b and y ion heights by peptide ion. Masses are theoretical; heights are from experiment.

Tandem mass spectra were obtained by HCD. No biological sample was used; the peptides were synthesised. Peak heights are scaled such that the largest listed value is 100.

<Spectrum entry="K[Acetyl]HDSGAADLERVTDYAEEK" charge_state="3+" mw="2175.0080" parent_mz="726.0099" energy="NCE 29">
<m_z>147.11 276.16 308.17 405.20 423.20 476.24 555.77 611.79 638.29 639.30 676.84 711.85 769.37 769.87 805.39 824.35 833.90 850.90 877.42 886.42 934.93 950.94 1003.46 1015.46</m_z>
<i>26 19 60 4 12 4 3 2 3 17 31 3 38 18 4 15 13 15 35 22 100 37 16 16</i>
<annotation>"y1" "y2" "b2" "y3" "b3" "y4" "y9++" "b11++" "b6" "y5" "y11++" "b13++" "b14++" "y13++" "y14++" "b8" "y15++" "b15++" "y16++" "b16++" "y17++" "b17++" "y18++" "b18++"</annotation>
</Spectrum>

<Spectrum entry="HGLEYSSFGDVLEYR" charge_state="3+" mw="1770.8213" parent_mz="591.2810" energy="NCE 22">
<m_z>175.12 290.66 300.64 338.18 340.19 344.16 387.67 397.71 426.22 437.21 461.21 467.22 489.72 499.75 543.27 547.23 580.31 586.78 596.77 600.28 679.38 687.31 717.83 774.34 794.40 851.43 921.41 978.43 998.49 1085.53 1093.46 1192.53</m_z>
<i>4 5 2 22 8 3 1 1 3 11 5 42 8 19 5 9 100 1 11 18 19 15 1 43 24 75 9 5 11 4 36 10</i>
<annotation>"y1" "y4++" "b5++" "y2" "y5++" "b6++" "b7++" "y6++" "y7++" "b4" "b8++" "y3" "b9++" "y8++" "y9++" "b10++" "y4" "y10++" "b11++" "b5" "y5" "b6" "b13++" "b7" "y6" "y7" "b8" "b9" "y8" "y9" "b10" "b11"</annotation>
</Spectrum>

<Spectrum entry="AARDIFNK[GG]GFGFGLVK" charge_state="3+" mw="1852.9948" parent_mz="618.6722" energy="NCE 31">
<m_z>143.08 147.11 246.18 299.18 359.27 384.23 394.71 414.21 416.29 515.78 527.29 533.81 544.29 563.36 590.83 617.82 620.38 664.36 674.36 719.86 748.38 767.45 788.40 804.92 824.47 854.45 1030.54 1066.60 1087.56 1180.65</m_z>
<i>1 18 13 3 4 1 2 16 8 27 26 18 6 8 5 3 45 2 39 1 5 35 49 3 100 4 3 6 2 3</i>
<annotation>"b2" "y1" "y2" "b3" "y3" "y7++" "b7++" "b4" "y4" "b8++" "b5" "y9++" "b9++" "y5" "y10++" "b10++" "y6" "y11++" "b6" "b12++" "b13++" "y7" "b7" "b14++" "y8" "b15++" "b8" "y9" "b9" "y10"</annotation>
</Spectrum>